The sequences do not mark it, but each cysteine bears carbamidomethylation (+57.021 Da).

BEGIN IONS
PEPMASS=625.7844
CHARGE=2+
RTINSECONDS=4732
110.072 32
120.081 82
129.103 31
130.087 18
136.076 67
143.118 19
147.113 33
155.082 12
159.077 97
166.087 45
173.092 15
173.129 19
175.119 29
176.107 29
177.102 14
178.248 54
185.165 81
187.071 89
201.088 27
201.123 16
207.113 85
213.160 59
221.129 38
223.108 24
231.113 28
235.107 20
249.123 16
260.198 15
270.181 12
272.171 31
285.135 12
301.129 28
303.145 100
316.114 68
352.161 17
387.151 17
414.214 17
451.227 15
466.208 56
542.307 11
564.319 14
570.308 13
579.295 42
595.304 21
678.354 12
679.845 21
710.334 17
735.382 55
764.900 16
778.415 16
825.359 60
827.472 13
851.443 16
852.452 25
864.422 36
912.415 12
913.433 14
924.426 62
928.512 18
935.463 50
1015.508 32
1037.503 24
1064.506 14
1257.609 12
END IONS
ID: DAEAEGVIYHF (confidence 0.90)
Modifications: none | Molecular formula: C57H79N13O19 | Error: -5.8 ppm | Cleavages seen: 8 of 10 | Order not fixed by the main ion series: D1-A2, G6-V7
Fragment ions: 110.072 [immonium H]; 120.081 [immonium F]; 136.076 [immonium Y]; 159.077 [a2]; 166.087 [y1]; 173.092 [internal AE-CO]; 185.165 [internal VI-CO]; 187.071 [b2]; 201.088 [internal AE]; 213.160 [internal VI]; 270.181 [internal GVI]; 285.135 [y2-H2O]; 301.129 [internal YH]; 303.145 [y2]; 316.114 [b3]; 387.151 [b4]; 414.214 [internal IYH]; 466.208 [y3]; 579.295 [y4]; 735.382 [y6]; 864.422 [y7]; 935.463 [y8]; 1064.506 [y9]

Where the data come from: The sample was sourced from Moorella thermoacetica ATCC 39073. Sample conditions: strain: ATCC 39073. The protease here was trypsin. Instrument: Orbitrap Fusion Lumos (fragmentation by HCD).